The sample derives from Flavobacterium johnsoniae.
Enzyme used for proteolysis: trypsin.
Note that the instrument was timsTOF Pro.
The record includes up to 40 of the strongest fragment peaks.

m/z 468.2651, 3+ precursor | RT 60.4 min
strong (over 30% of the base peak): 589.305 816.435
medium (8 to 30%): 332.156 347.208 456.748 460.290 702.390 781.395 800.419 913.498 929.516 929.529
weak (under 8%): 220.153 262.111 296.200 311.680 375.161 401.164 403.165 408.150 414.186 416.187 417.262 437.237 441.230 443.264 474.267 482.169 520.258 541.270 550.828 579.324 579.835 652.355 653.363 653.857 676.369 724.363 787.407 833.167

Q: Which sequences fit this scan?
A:
1. VFGGLINLGDNKR - 0.99

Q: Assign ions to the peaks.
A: 417.262 (y3); 589.305 (y5); 702.390 (y6); 816.435 (y7); 929.516 (y8); 652.355 (y12^2+); 474.267 (b5); 456.748 (y8-17^2+)